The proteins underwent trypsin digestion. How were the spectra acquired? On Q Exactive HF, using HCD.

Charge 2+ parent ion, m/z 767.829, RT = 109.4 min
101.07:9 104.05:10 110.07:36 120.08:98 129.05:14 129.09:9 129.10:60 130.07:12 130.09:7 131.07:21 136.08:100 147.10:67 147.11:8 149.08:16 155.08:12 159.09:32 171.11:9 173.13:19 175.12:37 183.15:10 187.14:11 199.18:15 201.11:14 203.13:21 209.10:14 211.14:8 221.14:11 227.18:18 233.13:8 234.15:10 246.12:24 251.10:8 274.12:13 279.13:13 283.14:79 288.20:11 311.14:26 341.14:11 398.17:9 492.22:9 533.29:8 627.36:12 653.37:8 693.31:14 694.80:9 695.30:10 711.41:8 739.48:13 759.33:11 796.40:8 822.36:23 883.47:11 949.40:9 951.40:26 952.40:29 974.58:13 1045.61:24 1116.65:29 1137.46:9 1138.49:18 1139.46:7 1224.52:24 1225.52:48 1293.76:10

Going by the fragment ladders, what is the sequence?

The precursor m/z of 767.829 at charge 2+ translates to a neutral mass of 1533.643 Da.

y series, read from the C-terminus, starting from water plus a proton (19.018):
y1 175.12: +156.10 = R
y2 288.20: +113.08 = L/I
y4 533.29: +245.09 = maybe M + N; order not shown
y5 693.31: +160.02 = C(+57.02)
y6 822.36: +129.05 = E
y7 951.40: +129.04 = E
y9 1224.52: +273.12 = maybe C(+57.02) + L/I, or S + W; order not shown
From the final y ion to the whole peptide (MH+): 310.13 = maybe F + Y; order not shown

b ladder, read from the N-terminal end, beginning with a proton (1.007):
b2 311.14: +310.13 = maybe F + Y; order not shown
b3 398.17: +87.03 = S

b 398.17 plus y 951.40 differs from the neutral mass plus two protons by 186.09 = W

Reading, N- to C-terminus: [gap 310.13]SWEEC[Carbamidomethyl][gap 245.09]LR (unresolved stretches are given as masses). I and L are not distinguished.

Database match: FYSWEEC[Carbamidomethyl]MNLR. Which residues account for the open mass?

310.13 Da is FY, whose residues add up to 310.132.
245.09 Da is MN, whose residues add up to 245.083.
The peptide's calculated mass is 1533.638 Da.

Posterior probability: 99%
Peak annotations:
- imm. M, 104.05
- imm. F, 120.08
- imm. Y, 136.08
- imm. W, 159.09
- y(1), 175.12
- a(2), 283.14
- y(2), 288.20
- b(2), 311.14
- b(3), 398.17
- y(4), 533.29
- y(5), 693.31
- y(6), 822.36
- y(7), 951.40
- y(7) isotope, 952.40
- y(9), 1224.52